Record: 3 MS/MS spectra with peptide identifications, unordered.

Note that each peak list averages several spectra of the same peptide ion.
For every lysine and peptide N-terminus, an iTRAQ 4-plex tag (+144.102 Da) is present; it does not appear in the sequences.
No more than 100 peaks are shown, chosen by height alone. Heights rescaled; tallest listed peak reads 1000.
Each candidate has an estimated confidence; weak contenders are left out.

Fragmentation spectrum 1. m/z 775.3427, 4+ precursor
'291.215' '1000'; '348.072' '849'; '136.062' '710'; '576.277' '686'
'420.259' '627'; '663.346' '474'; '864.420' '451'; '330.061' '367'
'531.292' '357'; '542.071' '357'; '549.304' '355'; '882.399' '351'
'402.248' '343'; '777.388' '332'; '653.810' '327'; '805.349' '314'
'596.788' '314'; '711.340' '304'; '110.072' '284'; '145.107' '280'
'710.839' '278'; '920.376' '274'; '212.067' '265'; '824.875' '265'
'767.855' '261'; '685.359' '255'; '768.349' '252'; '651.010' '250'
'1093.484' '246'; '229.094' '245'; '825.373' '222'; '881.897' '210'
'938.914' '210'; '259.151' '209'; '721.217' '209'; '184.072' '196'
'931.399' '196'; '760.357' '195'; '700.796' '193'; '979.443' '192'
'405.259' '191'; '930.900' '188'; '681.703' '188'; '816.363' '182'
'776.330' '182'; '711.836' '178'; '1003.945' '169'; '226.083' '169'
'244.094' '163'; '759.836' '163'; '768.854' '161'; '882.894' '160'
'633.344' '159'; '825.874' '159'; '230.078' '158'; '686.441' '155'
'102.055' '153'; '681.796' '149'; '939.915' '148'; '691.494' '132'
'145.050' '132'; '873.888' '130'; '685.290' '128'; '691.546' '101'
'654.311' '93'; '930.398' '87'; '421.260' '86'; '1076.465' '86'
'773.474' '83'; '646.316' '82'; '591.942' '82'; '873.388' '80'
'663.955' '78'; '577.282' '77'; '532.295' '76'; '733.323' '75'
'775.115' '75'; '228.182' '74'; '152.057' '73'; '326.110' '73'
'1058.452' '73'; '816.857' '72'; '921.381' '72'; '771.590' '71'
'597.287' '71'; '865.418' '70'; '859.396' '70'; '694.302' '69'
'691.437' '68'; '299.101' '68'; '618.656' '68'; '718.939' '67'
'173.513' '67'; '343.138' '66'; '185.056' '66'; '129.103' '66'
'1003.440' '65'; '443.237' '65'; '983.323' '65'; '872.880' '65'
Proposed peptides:
1. NTTDNDDKNNNNNNENDSNNEEK 99%
Assignments:
102.055 imm E
145.107 tag ion
226.083 NE-18 internal
229.094 NN internal
230.078 DN internal
244.094 NE internal
259.151 b1
291.215 y1
343.138 NNN internal
402.248 y2-18
420.259 y2
421.260 y2+i
443.237 b3-18
531.292 y3-18
532.295 y3-18+i
549.304 y3
576.277 b4
577.282 b4+i
596.788 b8^2
597.287 b8^2+i
646.316 y4-17
653.810 b9^2
654.311 b9^2+i
663.346 y4
710.839 b10^2
711.340 b10^2+i
711.836 b10^2+2i
760.357 y5-17
767.855 b11^2
768.349 b11^2+i
768.854 b11^2+2i
777.388 y5
805.349 b6
816.363 b12-17^2
816.857 b12-17^2+i
824.875 b12^2
825.373 b12^2+i
825.874 b12^2+2i
864.420 y6
865.418 y6+i
873.388 b13-17^2
873.888 b13-17^2+i
881.897 b13^2
882.399 b13^2+i
882.894 b13^2+2i
920.376 b7
921.381 b7+i
930.398 b14-17^2
930.900 b14-17^2+i
931.399 b14-17^2+2i
938.914 b14^2
979.443 y7
1003.440 b15^2
1076.465 y8-17
1093.484 y8

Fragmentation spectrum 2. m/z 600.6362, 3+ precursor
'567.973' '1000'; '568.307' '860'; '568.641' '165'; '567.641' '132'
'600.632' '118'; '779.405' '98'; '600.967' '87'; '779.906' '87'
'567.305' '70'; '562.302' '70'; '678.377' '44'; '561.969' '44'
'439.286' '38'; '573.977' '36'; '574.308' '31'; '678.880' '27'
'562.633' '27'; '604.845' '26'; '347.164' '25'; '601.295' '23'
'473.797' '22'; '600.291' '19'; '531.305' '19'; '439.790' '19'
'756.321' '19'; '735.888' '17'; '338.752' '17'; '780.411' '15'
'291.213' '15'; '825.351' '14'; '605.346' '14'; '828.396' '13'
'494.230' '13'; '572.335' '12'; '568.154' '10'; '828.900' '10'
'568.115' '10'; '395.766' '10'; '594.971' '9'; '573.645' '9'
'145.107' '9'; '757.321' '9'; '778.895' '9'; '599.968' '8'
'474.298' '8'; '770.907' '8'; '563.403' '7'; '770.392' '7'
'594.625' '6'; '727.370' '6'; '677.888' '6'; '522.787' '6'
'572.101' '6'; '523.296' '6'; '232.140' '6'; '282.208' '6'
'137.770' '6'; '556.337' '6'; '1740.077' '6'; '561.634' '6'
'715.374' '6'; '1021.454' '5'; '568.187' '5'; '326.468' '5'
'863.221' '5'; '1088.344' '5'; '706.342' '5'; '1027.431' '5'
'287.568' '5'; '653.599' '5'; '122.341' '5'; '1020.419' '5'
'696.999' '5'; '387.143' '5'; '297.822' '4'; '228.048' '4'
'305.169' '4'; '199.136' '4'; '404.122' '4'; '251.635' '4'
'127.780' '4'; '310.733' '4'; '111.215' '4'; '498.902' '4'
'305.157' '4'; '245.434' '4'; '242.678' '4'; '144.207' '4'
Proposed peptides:
1. SDFFDS[Phospho]SNIKK 90%
2. SDFFDSS[Phospho]NIKK 10%
Assignments for the leading candidate:
145.107 tag ion
232.140 b1
282.208 y2^2
291.213 y1
338.752 y3^2
347.164 b2
395.766 y4^2
439.286 y5^2
439.790 y5^2+i
473.797 y6-98^2
474.298 y6-98^2+i
494.230 b3
522.787 y6^2
523.296 y6^2+i
531.305 y7-98^2
563.403 y2
567.973 precursor-98^3
594.625 precursor-18^3
594.971 precursor-17^3
600.632 precursor^3
600.967 precursor^3+i
601.295 precursor^3+2i
604.845 y8-98^2
605.346 y8-98^2+i
678.377 y9-98^2
678.880 y9-98^2+i
706.342 b10-98^2
727.370 y9^2
735.888 y10-98^2
756.321 b5
757.321 b5+i
825.351 b6-98

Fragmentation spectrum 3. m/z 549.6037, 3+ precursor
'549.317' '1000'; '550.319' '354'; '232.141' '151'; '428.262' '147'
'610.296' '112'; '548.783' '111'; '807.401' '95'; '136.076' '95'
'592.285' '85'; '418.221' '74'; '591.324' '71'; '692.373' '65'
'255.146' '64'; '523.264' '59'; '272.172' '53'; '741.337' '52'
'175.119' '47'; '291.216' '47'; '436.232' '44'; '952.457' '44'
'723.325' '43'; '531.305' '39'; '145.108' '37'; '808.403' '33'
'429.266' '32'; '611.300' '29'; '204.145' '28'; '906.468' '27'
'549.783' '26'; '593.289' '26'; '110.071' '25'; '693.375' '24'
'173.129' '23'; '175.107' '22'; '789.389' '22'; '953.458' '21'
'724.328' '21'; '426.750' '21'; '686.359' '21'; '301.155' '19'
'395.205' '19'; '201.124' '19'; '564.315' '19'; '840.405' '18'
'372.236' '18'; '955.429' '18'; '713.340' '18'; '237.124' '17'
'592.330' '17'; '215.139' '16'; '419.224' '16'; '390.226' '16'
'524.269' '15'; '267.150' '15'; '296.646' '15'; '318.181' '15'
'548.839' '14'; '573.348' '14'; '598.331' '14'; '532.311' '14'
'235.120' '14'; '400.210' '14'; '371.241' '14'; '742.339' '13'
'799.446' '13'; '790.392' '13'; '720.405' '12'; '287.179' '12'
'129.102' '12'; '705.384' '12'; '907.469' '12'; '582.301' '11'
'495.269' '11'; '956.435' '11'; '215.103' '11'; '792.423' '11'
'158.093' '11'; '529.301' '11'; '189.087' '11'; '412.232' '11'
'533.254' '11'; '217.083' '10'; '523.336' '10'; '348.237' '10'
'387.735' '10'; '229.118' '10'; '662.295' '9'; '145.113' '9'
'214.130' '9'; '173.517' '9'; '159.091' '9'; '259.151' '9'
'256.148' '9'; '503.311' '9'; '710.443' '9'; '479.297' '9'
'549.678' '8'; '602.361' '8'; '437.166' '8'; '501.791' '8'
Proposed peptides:
1. SYQSMVDTYGVPR 99%
Assignments:
136.076 imm Y
145.108 tag ion
158.093 y1-17
175.119 y1
189.087 DT-28 internal
204.145 a1
215.103 VD internal
217.083 DT internal
232.141 b1
255.146 y2-17
256.148 y2-17+i
272.172 y2
371.241 y3
395.205 b2
428.262 y4
429.266 y4+i
437.166 DTYG internal
495.269 a3
523.264 b3
524.269 b3+i
582.301 a4
591.324 y5
592.285 b4-18
592.330 y5+i
593.289 b4-18+i
610.296 b4
611.300 b4+i
692.373 y6
693.375 y6+i
713.340 a5
723.325 b5-18
724.328 b5-18+i
741.337 b5
742.339 b5+i
789.389 y7-18
790.392 y7-18+i
807.401 y7
808.403 y7+i
840.405 b6
906.468 y8
907.469 y8+i
955.429 b7
956.435 b7+i

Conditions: Sample from Plasmodium falciparum. The data were collected using HCD fragmentation.